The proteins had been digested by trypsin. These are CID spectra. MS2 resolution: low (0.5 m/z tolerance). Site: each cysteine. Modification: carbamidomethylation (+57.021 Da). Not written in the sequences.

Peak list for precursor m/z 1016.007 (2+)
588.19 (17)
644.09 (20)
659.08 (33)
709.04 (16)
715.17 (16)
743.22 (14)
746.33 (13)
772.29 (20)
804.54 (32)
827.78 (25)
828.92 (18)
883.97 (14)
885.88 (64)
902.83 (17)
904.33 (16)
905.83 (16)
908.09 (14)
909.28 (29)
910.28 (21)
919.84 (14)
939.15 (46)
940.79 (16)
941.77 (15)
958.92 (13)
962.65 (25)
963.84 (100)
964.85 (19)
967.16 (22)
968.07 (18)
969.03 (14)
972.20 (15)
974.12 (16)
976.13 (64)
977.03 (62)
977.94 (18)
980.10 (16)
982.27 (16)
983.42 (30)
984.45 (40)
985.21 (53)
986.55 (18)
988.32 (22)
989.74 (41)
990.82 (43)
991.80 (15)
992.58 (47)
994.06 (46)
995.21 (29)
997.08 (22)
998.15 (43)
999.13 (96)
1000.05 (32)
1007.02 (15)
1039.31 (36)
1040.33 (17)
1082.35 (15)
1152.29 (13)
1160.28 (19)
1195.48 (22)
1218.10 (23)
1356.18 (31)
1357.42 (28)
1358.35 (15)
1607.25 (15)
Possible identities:
1) NDM[Oxidation]PCGSTIGPILASGVGIR, probable
Modifications: oxidation on M3
Chemical formula: C84H143N25O29S2
Theoretical neutral mass: 2029.9925 Da
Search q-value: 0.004
Order taken from the database: D2-I9, G10-I12, S15-R20
Peaks accounted for:
588.19  y6
659.08  y7
772.29  y8
1039.31  y11
958.92  y19 2+
992.58  b9
1007.02  precursor-H2O 2+
1040.33  y11 isotope